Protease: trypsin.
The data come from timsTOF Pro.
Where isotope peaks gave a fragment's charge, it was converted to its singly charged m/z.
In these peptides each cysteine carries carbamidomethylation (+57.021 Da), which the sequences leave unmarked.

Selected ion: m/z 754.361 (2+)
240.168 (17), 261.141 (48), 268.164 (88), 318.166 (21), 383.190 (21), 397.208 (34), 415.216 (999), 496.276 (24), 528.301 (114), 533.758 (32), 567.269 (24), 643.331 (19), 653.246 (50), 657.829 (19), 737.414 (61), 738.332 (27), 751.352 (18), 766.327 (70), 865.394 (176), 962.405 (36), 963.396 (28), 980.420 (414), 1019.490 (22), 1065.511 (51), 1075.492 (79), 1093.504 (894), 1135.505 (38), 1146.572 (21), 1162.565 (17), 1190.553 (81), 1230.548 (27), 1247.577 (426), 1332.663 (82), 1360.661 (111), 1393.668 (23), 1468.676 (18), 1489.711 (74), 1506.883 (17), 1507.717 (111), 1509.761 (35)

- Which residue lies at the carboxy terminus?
  It is glutamate (E).

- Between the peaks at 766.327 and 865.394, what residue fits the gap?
  Subtraction gives 99.067, which matches the residue mass of valine (V) (99.068).

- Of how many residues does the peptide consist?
  Its length is 14 residues.

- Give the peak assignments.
  261.141 (y2 +LE), 318.166 (y3 +G), 415.216 (y4 +P), 528.301 (y5 +L), 643.331 (y6 +D), 1393.668 (y13), 653.246 (b6), 766.327 (b7 +L), 865.394 (b8 +V), 980.420 (b9 +D), 1093.504 (b10 +L), 1190.553 (b11 +P), 1247.577 (b12 +G), 1360.661 (b13 +L), 397.208 (y4-H2O), 962.405 (b9-H2O), 963.396 (b9-NH3), 1075.492 (b10-H2O), 1230.548 (b12-NH3), 738.332 (a7), 1065.511 (a10), 1162.565 (a11), 1332.663 (a13), 1507.717 (p), 268.164 (internal-LPG), 383.190 (internal-DLPG)

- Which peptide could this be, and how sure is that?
  NPSGHCLVDLPGLE
Match probability: 0.99